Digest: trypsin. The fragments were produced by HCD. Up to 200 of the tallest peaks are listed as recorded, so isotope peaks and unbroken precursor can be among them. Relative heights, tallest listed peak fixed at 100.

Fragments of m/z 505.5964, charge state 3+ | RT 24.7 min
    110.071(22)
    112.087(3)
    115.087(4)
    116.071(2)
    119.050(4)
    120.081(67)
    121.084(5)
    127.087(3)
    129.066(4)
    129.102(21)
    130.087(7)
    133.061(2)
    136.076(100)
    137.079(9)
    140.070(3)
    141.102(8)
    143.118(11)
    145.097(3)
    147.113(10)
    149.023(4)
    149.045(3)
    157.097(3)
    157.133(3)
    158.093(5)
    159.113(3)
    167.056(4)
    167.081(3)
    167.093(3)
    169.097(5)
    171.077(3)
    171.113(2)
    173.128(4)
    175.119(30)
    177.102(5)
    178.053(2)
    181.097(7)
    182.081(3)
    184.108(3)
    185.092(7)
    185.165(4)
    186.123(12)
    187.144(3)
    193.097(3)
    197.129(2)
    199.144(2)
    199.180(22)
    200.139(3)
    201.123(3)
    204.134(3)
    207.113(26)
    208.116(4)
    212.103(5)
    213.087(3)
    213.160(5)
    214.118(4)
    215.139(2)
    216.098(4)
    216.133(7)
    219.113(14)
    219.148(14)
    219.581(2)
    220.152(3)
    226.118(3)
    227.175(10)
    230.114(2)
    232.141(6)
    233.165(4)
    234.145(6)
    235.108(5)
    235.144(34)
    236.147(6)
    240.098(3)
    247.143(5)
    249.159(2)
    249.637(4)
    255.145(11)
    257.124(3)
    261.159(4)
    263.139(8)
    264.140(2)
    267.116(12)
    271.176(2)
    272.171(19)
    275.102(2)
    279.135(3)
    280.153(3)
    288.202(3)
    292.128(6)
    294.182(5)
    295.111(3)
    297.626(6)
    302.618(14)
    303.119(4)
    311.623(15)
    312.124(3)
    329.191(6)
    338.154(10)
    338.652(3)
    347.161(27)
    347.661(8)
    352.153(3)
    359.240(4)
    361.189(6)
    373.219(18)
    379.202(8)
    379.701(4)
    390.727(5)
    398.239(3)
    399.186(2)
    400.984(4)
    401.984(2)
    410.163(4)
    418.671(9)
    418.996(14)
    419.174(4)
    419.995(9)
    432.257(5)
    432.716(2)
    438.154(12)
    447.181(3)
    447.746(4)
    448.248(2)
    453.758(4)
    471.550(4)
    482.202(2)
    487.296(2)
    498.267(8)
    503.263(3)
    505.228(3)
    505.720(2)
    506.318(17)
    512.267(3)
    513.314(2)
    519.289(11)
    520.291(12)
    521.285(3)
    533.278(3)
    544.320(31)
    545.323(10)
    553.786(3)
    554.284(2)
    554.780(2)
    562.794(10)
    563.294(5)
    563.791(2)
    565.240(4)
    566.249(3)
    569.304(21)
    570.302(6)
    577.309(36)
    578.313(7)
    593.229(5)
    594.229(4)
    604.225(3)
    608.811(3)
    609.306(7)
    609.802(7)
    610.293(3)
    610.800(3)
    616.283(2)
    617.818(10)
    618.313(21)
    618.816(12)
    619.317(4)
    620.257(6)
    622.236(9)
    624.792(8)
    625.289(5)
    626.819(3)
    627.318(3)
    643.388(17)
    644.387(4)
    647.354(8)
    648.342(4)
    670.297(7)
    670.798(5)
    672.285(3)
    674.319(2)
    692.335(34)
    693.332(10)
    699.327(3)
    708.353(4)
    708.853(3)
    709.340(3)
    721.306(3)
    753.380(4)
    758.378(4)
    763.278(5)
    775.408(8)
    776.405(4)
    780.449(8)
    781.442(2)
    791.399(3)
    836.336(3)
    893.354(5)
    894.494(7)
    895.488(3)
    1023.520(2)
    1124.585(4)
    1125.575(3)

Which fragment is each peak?
110.071 -> immonium H, 112.087 -> immonium R-NH3, 136.076 -> immonium Y, 137.079 -> immonium Y 13C, 158.093 -> y1-NH3+, 175.119 -> y1+, 235.144 -> a2+, 236.147 -> a2+ 13C, 257.124 -> int GQA, 263.139 -> b2+, 264.140 -> b2+ 13C, 271.176 -> y2-NH3+, 288.202 -> y2+, 359.240 -> y3+, 390.727 -> y7++, 447.746 -> y8++, 448.248 -> y8++ 13C, 482.202 -> int TENH, 487.296 -> y4+, 503.263 -> y9-H2O++, 512.267 -> y9++, 544.320 -> y5+, 545.323 -> y5+ 13C, 553.786 -> y10-H2O++, 554.284 -> y10-H2O++ 13C, 562.794 -> y10++, 563.294 -> y10++ 13C, 563.791 -> y10++ 13C2, 617.818 -> y11-H2O++, 618.313 -> y11-NH3++, 618.816 -> y11-NH3++ 13C, 619.317 -> y11-NH3++ 13C2, 626.819 -> y11++, 627.318 -> y11++ 13C, 643.388 -> y6+, 644.387 -> y6+ 13C, 708.353 -> y12++, 708.853 -> y12++ 13C, 780.449 -> y7+, 894.494 -> y8+, 1023.520 -> y9+, 1124.585 -> y10+

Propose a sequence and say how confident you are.
1. VYQTENHVGQAIR (almost certain)

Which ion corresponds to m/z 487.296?
m/z 487.296: y4+, the last 4 residues (QAIR), charge 1+.

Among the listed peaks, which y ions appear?
y1, y2, y3, y4, y5, y6, y7, y8, y9, y10, y11 and y12.

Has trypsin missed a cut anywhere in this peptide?
No site was missed.